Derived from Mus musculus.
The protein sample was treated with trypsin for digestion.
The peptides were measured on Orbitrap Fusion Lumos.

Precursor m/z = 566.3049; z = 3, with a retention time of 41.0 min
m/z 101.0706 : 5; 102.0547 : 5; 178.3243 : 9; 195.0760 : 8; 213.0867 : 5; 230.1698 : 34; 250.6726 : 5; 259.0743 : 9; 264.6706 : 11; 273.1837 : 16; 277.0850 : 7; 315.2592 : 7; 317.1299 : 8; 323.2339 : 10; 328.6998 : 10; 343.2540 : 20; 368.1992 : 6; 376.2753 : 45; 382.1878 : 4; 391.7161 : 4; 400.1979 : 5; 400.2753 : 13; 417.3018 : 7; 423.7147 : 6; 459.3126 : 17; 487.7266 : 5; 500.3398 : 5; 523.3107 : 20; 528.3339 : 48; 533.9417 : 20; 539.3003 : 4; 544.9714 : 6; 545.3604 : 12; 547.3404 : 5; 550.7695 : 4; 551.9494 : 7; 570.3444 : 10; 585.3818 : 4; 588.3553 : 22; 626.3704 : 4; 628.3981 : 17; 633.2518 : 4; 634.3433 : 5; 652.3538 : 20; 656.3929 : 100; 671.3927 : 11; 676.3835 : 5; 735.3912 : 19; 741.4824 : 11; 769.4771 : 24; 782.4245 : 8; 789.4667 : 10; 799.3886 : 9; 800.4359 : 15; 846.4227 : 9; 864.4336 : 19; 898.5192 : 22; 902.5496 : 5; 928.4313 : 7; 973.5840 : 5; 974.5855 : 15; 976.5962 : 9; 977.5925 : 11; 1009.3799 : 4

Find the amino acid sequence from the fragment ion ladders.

With a charge of 3+, the precursor at m/z 566.3049 amounts to 1695.893 Da as a neutral molecule.

Reading the y ions from the C-terminus, with water plus a proton (19.018) as the start:
y1 376.2753: +357.2575 = K(+229.16)
y2 523.3107: +147.0354 = M(+15.99)
y3 652.3538: +129.0431 = E
y4 799.3886: +147.0348 = M(+15.99)
y5 928.4313: +129.0427 = E
From the last y ion to the whole peptide (MH+): 768.47 = residues not identified by this step

From a start of one proton (1.007), the b ions read from the N-terminal end:
b1 343.2540: +342.2467 = L/I with the terminal +229.16
b2 400.2753: +57.0213 = G
b3 528.3339: +128.0586 = Q
b4 656.3929: +128.0590 = Q
b5 769.4771: +113.0842 = L/I
b6 898.5192: +129.0421 = E

The sequence assigned to this spectrum is [TMT6plex]-IGQQIEM[Oxidation]EM[Oxidation]K[TMT6plex], and its computed mass is 1695.894 Da. Note that the steps do not separate L from I.

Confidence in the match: 0.99
Fragment matches:
101.07 → imm(Q)
102.05 → imm(E)
230.17 → cleaved tag
259.07 → internal-EM[Oxidation]-H2O
277.09 → internal-EM[Oxidation]
315.26 → a1
343.25 → b1
368.20 → y4-CH4SO++
376.28 → y1
400.20 → y4++
400.28 → b2
459.31 → y2-CH4SO
500.34 → a3
523.31 → y2
528.33 → b3
544.97 → prec-CH4SO+++
588.36 → y3-CH4SO
628.40 → a4
634.34 → y3-H2O
652.35 → y3
656.39 → b4
735.39 → y4-CH4SO
741.48 → a5
769.48 → b5
799.39 → y4
864.43 → y5-CH4SO
898.52 → b6
928.43 → y5